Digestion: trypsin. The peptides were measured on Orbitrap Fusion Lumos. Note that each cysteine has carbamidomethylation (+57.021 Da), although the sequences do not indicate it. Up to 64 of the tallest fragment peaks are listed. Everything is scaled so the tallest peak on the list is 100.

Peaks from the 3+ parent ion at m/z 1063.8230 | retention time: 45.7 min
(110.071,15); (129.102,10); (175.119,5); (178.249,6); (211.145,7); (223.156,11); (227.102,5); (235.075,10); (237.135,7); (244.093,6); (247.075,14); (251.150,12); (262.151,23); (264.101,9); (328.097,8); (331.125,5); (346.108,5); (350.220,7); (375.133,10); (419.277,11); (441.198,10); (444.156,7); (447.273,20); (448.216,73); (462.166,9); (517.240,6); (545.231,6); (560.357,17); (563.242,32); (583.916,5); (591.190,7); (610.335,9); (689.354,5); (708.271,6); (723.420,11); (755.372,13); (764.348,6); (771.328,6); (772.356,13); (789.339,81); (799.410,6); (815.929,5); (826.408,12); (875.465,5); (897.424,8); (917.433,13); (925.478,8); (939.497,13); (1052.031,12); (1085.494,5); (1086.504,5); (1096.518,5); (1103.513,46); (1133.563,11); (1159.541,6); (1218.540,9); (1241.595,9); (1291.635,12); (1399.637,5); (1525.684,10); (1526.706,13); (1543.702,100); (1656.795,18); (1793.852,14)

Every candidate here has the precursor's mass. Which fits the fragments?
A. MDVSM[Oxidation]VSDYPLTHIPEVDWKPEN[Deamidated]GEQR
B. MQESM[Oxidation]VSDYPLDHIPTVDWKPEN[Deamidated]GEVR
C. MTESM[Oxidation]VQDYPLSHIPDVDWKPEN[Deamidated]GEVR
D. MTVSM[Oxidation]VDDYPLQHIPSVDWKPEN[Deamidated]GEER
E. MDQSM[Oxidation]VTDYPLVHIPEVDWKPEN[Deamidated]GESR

Candidate E, MDQSM[Oxidation]VTDYPLVHIPEVDWKPEN[Deamidated]GESR. The counts of b and y ions that match are 2 for A, 3 for B, 1 for C, 6 for D and 20 for E.

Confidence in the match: very strong, 99%
Assignments: 175.119: y1; 262.151: y2; 448.216: y4; 563.242: y5; 789.339: y7; 917.433: y8; 1103.513: y9; 1218.540: y10; 1543.702: y13; 772.356: y13++; 1656.795: y14; 1793.852: y15; 897.424: y15++; 1052.031: y18++; 1133.563: y19++; 1241.595: y21++; 247.075: b2; 375.133: b3; 462.166: b4; 708.271: b6; 545.231: y5-H2O; 771.328: y7-H2O; 1085.494: y9-H2O; 1525.684: y13-H2O; 444.156: b4-H2O; 591.190: b5-H2O; 211.145: int PL; 223.156: int HI-CO; 227.102: int PE; 235.075: int SM[Oxidation]; 237.135: int VH; 244.093: int DQ; 251.150: int HI; 331.125: int DQS; 350.220: int LVH; 441.198: int PEVD; 447.273: int PLVH; 560.357: int PLVHI; 755.372: int PEVDWK; 110.071: Imm-H; 1086.504: y9-H2O isotope